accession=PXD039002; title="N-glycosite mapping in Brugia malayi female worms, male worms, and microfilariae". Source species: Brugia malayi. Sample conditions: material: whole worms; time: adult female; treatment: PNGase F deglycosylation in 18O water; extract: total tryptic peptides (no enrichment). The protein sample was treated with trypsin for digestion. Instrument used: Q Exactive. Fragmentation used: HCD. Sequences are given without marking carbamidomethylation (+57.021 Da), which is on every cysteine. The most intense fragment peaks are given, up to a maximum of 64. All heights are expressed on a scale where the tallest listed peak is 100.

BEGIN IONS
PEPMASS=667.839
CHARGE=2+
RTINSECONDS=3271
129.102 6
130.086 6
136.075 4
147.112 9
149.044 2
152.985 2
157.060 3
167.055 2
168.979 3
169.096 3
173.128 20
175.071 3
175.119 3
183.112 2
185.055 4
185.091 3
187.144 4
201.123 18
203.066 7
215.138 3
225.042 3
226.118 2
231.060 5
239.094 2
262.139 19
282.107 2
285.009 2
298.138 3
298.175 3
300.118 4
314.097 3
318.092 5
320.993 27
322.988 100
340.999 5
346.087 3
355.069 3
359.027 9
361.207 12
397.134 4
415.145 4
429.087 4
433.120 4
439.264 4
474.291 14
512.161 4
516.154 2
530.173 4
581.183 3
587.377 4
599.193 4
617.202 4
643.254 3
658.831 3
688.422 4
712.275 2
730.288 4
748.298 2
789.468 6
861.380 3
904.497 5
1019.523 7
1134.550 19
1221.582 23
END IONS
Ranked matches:
1. ISDDDTTIIVDK - 0.99
Chemical formula: C56H95N13O24
Calculated mass: 1333.6613 Da
Matched intensity: 44%
Bonds covered: 11 of 11
Protein match: Bm14711 (bma-unc-60, A0A0J9XNC8)
Residues: 42-53
Measured neutral mass: 1333.663 Da
Residues whose order the peaks leave open: none
Marked peaks:
129.102,y(1)-H2O
130.086,y(1)-NH3
147.112,y(1)
173.128,a(2)
183.112,b(2)-H2O
201.123,b(2)
262.139,y(2)
298.138,b(3)-H2O
318.092,int SDD
346.087,int DDD
361.207,y(3)
433.120,int SDDD
474.291,y(4)
587.377,y(5)
658.831,parent-H2O++
688.422,y(6)
730.288,b(7)-H2O
748.298,b(7)
789.468,y(7)
861.380,b(8)
904.497,y(8)
1019.523,y(9)
1134.550,y(10)
1221.582,y(11)